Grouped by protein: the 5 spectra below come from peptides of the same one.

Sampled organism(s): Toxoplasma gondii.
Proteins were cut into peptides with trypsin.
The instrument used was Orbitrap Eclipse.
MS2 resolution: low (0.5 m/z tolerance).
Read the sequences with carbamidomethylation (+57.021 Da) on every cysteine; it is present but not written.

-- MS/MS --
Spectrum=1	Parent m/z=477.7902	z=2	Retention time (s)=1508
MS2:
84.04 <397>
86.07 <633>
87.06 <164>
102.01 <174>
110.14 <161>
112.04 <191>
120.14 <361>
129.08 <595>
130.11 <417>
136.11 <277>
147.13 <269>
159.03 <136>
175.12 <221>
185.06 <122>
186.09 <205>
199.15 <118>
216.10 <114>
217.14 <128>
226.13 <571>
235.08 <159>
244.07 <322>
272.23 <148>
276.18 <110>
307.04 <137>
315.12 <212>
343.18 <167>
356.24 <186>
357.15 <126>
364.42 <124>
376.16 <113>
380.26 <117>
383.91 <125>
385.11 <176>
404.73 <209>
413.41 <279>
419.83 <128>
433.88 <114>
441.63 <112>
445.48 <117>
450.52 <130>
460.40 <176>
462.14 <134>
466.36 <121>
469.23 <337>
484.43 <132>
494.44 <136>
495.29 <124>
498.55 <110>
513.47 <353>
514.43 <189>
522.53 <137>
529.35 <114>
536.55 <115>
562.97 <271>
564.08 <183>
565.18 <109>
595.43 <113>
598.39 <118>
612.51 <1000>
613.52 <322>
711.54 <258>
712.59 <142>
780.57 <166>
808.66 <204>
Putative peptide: [Acetyl]-SNVVRPIK, 99%
Matched peaks: 147.13 (y1), 513.47 (y4), 612.51 (y5), 711.54 (y6), 413.41 (y7++), 244.07 (b2), 343.18 (b3), 598.39 (b5), 129.08 (y1-H2O), 595.43 (y5-NH3), 226.13 (b2-H2O), 216.10 (a2), 469.23 (parent-H2O++), 86.07 (imm L/I), 613.52 (y5 iso1), 712.59 (y6 iso1)

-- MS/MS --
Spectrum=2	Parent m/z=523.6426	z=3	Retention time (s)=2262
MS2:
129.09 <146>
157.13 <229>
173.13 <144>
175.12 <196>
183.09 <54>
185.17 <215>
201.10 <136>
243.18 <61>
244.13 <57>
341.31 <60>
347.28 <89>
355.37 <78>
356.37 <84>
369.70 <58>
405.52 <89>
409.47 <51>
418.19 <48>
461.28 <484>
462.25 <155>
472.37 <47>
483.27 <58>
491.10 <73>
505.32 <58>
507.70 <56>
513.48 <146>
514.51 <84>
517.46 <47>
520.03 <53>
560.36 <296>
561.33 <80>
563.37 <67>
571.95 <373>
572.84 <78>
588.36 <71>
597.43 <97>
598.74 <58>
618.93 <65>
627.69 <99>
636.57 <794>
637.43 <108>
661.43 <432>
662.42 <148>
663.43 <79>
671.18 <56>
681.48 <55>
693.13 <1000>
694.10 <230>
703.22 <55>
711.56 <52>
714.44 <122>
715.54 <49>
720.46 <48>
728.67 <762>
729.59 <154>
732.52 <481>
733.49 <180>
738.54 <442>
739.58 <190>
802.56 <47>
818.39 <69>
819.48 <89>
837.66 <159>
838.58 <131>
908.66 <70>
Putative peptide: KLLTGPAGVATVNATR, 99%
Matched peaks: 175.12 (y1), 347.28 (y3), 461.28 (y4), 560.36 (y5), 661.43 (y6), 732.52 (y7), 355.37 (b3), 513.48 (b5), 681.48 (b7), 341.31 (b7++), 738.54 (b8), 837.66 (b9), 908.66 (b10), 505.32 (b11++), 157.13 (y1-H2O), 714.44 (y7-H2O), 462.25 (y4 iso1), 561.33 (y5 iso1), 662.42 (y6 iso1), 733.49 (y7 iso1), 739.58 (b8 iso1)

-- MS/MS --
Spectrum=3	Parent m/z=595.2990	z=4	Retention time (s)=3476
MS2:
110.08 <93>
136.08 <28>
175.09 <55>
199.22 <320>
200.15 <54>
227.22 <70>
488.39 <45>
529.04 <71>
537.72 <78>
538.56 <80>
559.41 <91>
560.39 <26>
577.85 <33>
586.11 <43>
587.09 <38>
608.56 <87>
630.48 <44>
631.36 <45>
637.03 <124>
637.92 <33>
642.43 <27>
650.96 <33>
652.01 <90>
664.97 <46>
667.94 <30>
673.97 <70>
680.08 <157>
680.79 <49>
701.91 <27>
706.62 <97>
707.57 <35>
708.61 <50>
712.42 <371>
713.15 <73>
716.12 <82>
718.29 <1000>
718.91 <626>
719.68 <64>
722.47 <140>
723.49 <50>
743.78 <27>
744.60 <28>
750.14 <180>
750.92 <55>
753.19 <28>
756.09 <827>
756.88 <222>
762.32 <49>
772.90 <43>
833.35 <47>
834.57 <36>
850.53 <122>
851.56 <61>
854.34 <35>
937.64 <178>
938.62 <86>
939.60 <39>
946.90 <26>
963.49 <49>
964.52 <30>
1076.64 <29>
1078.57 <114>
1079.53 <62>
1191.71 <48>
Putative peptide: LLDENRDGYIDHSQYATLVR, 99%
Matched peaks: 175.09 (y1), 488.39 (y4), 559.41 (y5), 722.47 (y6), 850.53 (y7), 937.64 (y8), 652.01 (y11++), 637.03 (y16+++), 680.08 (y17+++), 718.29 (y18+++), 227.22 (b2), 199.22 (a2), 750.14 (y19-H2O+++ or y19-NH3+++), 756.09 (y19+++ or b13-H2O++), 110.08 (imm H), 136.08 (imm Y), 560.39 (y5 iso1), 851.56 (y7 iso1), 938.62 (y8 iso1)

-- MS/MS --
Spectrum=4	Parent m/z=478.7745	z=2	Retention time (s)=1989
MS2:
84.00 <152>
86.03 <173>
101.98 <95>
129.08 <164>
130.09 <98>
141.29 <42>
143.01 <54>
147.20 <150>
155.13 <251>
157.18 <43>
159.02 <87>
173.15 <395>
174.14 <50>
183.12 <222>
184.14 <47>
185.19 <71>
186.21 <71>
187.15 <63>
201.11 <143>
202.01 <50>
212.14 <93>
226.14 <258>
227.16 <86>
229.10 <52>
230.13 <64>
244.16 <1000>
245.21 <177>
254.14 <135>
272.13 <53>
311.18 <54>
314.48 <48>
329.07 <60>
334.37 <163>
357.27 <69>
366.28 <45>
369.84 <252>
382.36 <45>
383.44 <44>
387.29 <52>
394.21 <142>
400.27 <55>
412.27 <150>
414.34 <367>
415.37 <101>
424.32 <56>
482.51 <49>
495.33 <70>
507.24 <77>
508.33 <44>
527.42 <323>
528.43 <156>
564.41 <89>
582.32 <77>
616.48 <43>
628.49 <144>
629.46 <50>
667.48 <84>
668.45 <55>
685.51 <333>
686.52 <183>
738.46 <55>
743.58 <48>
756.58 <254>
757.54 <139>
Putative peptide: EAAGTLGLPK, 99%
Matched peaks: 147.20 (y1), 357.27 (y3), 414.34 (y4), 527.42 (y5), 628.49 (y6), 685.51 (y7), 756.58 (y8), 201.11 (b2), 272.13 (b3), 329.07 (b4), 129.08 (y1-H2O), 226.14 (y2-H2O), 667.48 (y7-H2O), 738.46 (y8-H2O), 183.12 (b2-H2O), 254.14 (b3-H2O), 311.18 (b4-H2O), 412.27 (b5-H2O), 582.32 (b7-H2O), 173.15 (a2), 244.16 (a3 or y2), 86.03 (imm L/I), 415.37 (y4 iso1), 629.46 (y6 iso1), 686.52 (y7 iso1), 757.54 (y8 iso1)

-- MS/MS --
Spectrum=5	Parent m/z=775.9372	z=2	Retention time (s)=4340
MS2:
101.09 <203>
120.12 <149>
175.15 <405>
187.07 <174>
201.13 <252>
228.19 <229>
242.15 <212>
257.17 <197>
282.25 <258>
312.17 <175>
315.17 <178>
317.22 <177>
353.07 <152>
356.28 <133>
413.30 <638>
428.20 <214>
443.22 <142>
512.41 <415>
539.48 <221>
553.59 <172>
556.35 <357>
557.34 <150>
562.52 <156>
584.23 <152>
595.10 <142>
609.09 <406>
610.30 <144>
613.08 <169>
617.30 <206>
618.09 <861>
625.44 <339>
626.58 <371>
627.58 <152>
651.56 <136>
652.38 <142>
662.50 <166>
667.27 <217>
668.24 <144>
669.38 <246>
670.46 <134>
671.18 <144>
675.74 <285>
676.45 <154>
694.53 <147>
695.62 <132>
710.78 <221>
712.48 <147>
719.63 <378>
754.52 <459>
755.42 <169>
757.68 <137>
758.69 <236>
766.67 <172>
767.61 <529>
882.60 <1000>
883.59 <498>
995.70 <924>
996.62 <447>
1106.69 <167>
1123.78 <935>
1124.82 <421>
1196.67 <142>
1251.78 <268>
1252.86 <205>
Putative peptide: LSVQQLQEIVTHR, 99%
Matched peaks: 175.15 (y1), 312.17 (y2), 413.30 (y3), 512.41 (y4), 625.44 (y5), 754.52 (y6), 882.60 (y7), 995.70 (y8), 1123.78 (y9), 562.52 (y9++), 1251.78 (y10), 626.58 (y10++), 719.63 (y12++), 201.13 (b2), 428.20 (b4), 556.35 (b5), 669.38 (b6), 1106.69 (y9-NH3), 282.25 (b3-H2O), 539.48 (b5-NH3), 651.56 (b6-H2O), 652.38 (b6-NH3), 557.34 (b5 iso1), 670.46 (b6 iso1), 755.42 (y6 iso1), 883.59 (y7 iso1), 996.62 (y8 iso1), 1124.82 (y9 iso1), 1252.86 (y10 iso1)

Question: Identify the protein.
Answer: Myosin regulatory light chain, putative (TGME49_315780, A0A125YT29).

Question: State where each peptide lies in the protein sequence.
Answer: SNVVRPIK (2-9), LLDENRDGYIDHSQYATLVR (24-43), EAAGTLGLPK (86-95), LSVQQLQEIVTHR (147-159), KLLTGPAGVATVNATR (191-206).

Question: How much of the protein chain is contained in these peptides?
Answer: Residue count: 67 covered of 206 total (33%).